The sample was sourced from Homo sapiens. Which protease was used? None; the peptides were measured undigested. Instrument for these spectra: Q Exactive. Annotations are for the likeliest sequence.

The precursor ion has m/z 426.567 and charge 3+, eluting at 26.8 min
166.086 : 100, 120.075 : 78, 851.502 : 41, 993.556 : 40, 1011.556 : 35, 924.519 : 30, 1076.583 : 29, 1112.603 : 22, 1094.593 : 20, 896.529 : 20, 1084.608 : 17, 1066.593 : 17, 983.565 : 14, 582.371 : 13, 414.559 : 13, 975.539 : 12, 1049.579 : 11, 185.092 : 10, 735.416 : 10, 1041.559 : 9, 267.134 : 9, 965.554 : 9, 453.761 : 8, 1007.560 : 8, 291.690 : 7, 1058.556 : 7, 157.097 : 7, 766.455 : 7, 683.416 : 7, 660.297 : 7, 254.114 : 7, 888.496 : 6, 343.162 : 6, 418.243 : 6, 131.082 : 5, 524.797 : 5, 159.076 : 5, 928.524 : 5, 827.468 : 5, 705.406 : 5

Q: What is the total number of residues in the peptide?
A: Its length is 12 residues.

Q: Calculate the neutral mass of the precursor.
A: Neutral mass = 3 × (m/z − 1.00728) = 1276.679 Da.

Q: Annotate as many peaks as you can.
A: 131.082 is SA-28 internal, 157.097 is a(2), 159.076 is SA internal, 166.086 is y(1), 185.092 is b(2), 267.134 is y(2), 291.690 is b(5)^2, 343.162 is PSSA internal, 418.243 is b(8)-18^2, 453.761 is b(9)-18^2, 582.371 is b(5), 766.455 is b(7), 896.529 is a(9), 924.519 is b(9), 983.565 is a(10), 1011.556 is b(10), 1084.608 is a(11), 1094.593 is b(11)-18, 1112.603 is b(11)

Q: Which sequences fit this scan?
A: SPRKLPSSASTF
Probability correct: 99%

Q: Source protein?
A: Interleukin-1 receptor-associated kinase 1 (IRAK1, P51617), residues 131 to 142.

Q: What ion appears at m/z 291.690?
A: What appears at m/z 291.690 is b(5)^2, namely the first 5 residues (SPRKL), charge 2+.

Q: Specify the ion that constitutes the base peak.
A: That's y(1) at m/z 166.086, in other words the last residue (F), charge 1+.